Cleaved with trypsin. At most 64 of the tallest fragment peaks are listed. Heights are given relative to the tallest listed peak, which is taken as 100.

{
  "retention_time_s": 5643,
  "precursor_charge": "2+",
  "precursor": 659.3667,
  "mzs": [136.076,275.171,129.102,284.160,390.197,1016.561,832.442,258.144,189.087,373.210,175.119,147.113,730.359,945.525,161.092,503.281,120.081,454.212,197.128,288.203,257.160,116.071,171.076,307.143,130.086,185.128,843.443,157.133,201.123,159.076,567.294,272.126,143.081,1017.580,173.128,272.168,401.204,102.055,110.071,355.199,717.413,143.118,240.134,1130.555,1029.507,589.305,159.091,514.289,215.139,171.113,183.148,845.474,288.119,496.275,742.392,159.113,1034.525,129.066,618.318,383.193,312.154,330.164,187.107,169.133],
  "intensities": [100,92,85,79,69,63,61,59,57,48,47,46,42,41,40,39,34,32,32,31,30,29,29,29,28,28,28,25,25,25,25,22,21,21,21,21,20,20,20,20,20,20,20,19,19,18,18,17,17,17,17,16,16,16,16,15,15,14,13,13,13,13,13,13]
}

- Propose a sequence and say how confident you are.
  TSIAIDTIIN[+0.9840]QK (confidence 99%)

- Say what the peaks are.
  147.113 is y1; 275.171 is y2; 390.197 is y3; 503.281 is y4; 717.413 is y6; 832.442 is y7; 945.525 is y8; 1016.561 is y9; 189.087 is b2; 373.210 is b4; 129.102 is y1-18; 130.086 is y1-17; 257.160 is y2-18; 258.144 is y2-17; 171.076 is b2-18; 284.160 is b3-18; 355.199 is b4-18; 161.092 is a2; 157.133 is int IA-28; 173.128 is int SI-28; 185.128 is int IA; 197.128 is int TI-18; 201.123 is int SI; 215.139 is int TI; 312.154 is int IDT-18; 330.164 is int IDT; 401.204 is int AIDT

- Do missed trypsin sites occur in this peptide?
  No missed cleavages.